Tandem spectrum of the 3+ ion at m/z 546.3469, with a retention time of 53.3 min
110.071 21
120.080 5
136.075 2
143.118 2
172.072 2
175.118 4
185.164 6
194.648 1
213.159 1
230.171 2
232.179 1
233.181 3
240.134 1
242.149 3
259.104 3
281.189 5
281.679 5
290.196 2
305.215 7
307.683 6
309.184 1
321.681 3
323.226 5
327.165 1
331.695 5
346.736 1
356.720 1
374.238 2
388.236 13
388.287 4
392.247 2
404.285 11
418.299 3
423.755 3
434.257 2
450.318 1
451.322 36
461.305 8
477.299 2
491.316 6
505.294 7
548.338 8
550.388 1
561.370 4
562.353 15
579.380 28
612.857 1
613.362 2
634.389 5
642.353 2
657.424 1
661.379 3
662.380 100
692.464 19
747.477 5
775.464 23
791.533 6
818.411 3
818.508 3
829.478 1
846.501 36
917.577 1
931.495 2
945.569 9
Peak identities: {"451.322": "y1", "579.380": "y2", "290.196": "y2^2+", "692.464": "y3", "346.736": "y3^2+", "791.533": "y4", "404.285": "b1", "491.316": "b2", "548.338": "b3", "662.380": "b4", "775.464": "b5", "846.501": "b6", "945.569": "b7", "561.370": "y2-H2O", "562.353": "y2-NH3", "281.679": "y2-NH3^2+", "829.478": "b6-NH3", "634.389": "a4", "818.508": "a6", "917.577": "a7", "172.072": "int. GN", "185.164": "int. VI-CO", "213.159": "int. VI", "242.149": "int. IQ", "259.104": "int. SGN", "305.215": "cleaved tag"}
Possible sequences: {"(tmtpro)-VSGNLAVIQK(tmtpro)": 0.99}
Molecular formula: C61[13C]14H131N15[15N]4O20 | Error: +1.2 ppm | Bonds covered: 9 of 9 | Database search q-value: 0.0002 | Source protein: Rho GTPase-activating protein 12 (ARHGAP12, Q8IWW6) | Location: 693-702 | Precursor neutral mass: 1636.019 Da | Residues whose order the peaks leave open: none

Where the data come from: The sample derives from Homo sapiens. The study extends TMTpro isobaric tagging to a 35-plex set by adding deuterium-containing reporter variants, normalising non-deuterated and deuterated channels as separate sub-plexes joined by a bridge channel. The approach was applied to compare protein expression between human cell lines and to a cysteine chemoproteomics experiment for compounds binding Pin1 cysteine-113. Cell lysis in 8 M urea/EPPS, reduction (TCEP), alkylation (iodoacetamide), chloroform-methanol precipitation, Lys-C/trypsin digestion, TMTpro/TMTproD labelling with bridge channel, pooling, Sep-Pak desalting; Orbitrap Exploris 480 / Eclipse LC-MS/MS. Sample details: material: cells. Proteolysis was carried out with trypsin. How were the ions fragmented? By HCD.